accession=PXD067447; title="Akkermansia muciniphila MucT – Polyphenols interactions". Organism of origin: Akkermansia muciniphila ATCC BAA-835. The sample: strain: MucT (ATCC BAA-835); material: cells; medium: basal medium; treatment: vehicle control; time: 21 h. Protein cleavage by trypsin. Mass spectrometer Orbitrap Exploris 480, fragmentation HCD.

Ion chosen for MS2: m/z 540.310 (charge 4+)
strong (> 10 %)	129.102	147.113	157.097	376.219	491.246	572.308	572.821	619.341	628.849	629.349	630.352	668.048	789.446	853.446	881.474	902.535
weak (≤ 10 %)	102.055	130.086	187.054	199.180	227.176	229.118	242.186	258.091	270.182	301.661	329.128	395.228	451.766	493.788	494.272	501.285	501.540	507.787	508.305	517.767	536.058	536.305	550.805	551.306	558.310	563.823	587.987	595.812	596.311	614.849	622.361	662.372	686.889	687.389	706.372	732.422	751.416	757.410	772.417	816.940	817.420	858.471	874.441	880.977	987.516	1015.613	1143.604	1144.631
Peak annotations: 147.113 [y1 +K], 376.219 [y3 +TQ], 491.246 [y4 +D], 619.341 [y5 +K], 732.422 [y6 +I], 789.446 [y7 +G], 395.228 [y7++], 902.535 [y8 +I], 451.766 [y8++], 1015.613 [y9 +I], 508.305 [y9++], 622.361 [y11++ +VE], 686.889 [y12++ +E], 751.416 [y13++ +E], 816.940 [y14++ +M], 880.977 [y15++ +K], 630.352 [y16+++ +K], 668.048 [y17+++ +I], 501.285 [y17++++], 157.097 [b2 +GV], 270.182 [b3 +I], 507.787 [b9++], 1143.604 [b10 +E], 572.308 [b10++], 628.849 [b11++ +I], 130.086 [y1-NH3], 301.661 [y5-NH3++], 772.417 [y7-NH3], 563.823 [y10-H2O++], 129.102 [a2], 242.186 [a3], 536.058 [precursor-NH3++++], 199.180 [internal-II-CO], 227.176 [internal-II], 229.118 [internal-EV], 102.055 [immonium E], 501.540 [y17++++ iso1], 536.305 [precursor-NH3++++ iso1], 629.349 [b11++ iso1], 687.389 [y12++ iso1], 881.474 [y15++ iso1]
Peptide candidates:
1. GVIKKMEEVEIIGIKDTQK - 99%
Modifications: none; Intensity explained: 76%; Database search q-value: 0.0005; Organism: Akkermansia muciniphila; Neutral mass: 2157.211 Da; Order taken from the database: G1-V2, T17-Q18